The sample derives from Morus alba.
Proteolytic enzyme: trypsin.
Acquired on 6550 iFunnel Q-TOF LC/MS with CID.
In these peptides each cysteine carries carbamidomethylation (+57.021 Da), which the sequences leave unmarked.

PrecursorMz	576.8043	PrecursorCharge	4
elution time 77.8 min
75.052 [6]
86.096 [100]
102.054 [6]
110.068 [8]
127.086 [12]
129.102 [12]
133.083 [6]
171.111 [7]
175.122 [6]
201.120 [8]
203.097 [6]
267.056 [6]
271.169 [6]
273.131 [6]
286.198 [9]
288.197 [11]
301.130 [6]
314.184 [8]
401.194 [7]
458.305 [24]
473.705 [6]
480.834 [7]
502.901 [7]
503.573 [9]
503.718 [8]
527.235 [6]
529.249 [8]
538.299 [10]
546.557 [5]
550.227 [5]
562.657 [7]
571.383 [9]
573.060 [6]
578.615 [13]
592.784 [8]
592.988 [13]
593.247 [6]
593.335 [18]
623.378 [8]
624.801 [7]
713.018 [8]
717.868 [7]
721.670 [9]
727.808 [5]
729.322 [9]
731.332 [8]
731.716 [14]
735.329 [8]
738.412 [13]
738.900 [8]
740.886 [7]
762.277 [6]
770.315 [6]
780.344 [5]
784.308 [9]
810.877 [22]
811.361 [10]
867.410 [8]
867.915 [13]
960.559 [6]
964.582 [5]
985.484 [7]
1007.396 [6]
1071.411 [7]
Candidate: LGDKDYHLYREDDILGILR (fairly confident)
Molecular formula: C103H162N28O32
Precursor mass error: -1.3 ppm
Explained intensity: 41%
Bonds covered: 8 of 18
From protein: Protein groES (L484_013551, W9R2W1)
Precursor neutral mass: 2303.188 Da
Stretches of unproven order: L1-G2, D3-Y6, L8-D13, G16-I17
What each peak is: 86.096 is immonium L/I; 102.054 is immonium E; 171.111 is b2; 175.122 is y1; 286.198 is y5^2; 288.197 is y2; 458.305 is y4; 538.299 is y13^3; 571.383 is y5; 578.615 is b14^3; 738.412 is y12^2; 810.877 is b13^2; 811.361 is b7-18; 867.410 is b14^2; 867.915 is b14^2 isotope